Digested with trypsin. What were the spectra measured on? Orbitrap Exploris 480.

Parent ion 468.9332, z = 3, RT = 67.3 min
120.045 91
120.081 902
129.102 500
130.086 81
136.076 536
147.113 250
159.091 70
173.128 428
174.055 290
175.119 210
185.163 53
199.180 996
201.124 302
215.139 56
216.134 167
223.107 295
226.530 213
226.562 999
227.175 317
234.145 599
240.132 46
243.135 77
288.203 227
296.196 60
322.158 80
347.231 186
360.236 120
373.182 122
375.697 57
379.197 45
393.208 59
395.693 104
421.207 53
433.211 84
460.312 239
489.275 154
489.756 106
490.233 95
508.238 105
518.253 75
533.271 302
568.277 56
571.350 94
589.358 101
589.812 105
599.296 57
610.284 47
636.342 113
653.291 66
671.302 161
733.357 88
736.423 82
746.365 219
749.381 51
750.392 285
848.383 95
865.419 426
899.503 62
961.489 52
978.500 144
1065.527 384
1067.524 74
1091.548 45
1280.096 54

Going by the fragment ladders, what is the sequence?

The precursor m/z of 468.9332 at charge 3+ translates to a neutral mass of 1403.778 Da.

y-ion ladder, read starting at the C-terminus, from H2O plus a proton (19.018):
y1 175.119: +156.101 = R
y3 360.236: +185.117 = a gap consistent with G + K
y4 489.275: +129.039 = E
y5 636.342: +147.067 = F
y6 750.392: +114.050 = N
y7 865.419: +115.027 = D
y8 978.500: +113.081 = L/I
y9 1065.527: +87.027 = S
Mass difference, last y ion to MH+: 339.26 = residues left unassigned

These steps get as far as [339.26 Da]SLDNFE[185.117 Da]R, leaving the gaps open. L = Leu or Ile.

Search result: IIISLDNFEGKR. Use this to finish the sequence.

III weighs 339.252, for the gap of 339.26.
GK weighs 185.116, for the gap of 185.117.
Peptide mass: 1403.777 Da (calculated).

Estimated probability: 99%
Peak identities: 120.081 immonium F, 175.119 y1, 199.180 a2, 227.175 b2, 360.236 y3, 375.697 y6++, 433.211 y7++, 489.275 y4, 489.756 y8++, 490.233 int. LDNF, 533.271 y9++, 589.812 y10++, 636.342 y5, 733.357 y6-NH3, 750.392 y6, 848.383 y7-NH3, 865.419 y7, 899.503 b8-NH3, 961.489 y8-NH3, 978.500 y8, 1065.527 y9